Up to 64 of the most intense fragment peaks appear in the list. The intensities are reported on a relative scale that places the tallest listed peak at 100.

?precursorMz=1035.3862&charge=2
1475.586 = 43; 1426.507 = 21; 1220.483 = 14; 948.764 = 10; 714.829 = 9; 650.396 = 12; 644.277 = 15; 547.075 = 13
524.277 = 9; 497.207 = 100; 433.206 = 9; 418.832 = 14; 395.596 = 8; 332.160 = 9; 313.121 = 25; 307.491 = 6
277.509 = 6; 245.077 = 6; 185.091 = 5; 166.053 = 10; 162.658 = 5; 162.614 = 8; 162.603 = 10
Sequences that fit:
1. DELDDERS(ph)QEEFPSFM(ox) (0.90)
Chemical formula: C83H121N20O38PS
Mass error: -1.5 ppm
Matched intensity: 66%
Bonds covered: 5 of 15
Observed mass: 2068.758 Da
Peptide ends: one end was not made by the enzyme
Order not fixed by the main ion series: D1-E2, L3-E11, P13-S14
Peak labels: 166.05 [y1], 185.09 [internal PS], 245.08 [b2], 313.12 [y2], 332.16 [internal FPS], 433.21 [y4-CH4SO], 497.21 [y4], 644.28 [y5], 1426.51 [b11], 1475.59 [b12-H3PO4]

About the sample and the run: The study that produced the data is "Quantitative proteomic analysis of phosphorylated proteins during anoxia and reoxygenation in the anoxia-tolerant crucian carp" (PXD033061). Organism(s): Carassius carassius. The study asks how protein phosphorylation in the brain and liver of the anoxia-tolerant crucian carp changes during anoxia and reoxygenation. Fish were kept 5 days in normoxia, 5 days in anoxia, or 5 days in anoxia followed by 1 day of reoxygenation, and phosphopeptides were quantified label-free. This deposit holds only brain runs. Recorded for this sample: material: brain; extract: phosphopeptides (TiO2 enrichment). Digestion enzyme: trypsin. Spectra from Q Exactive.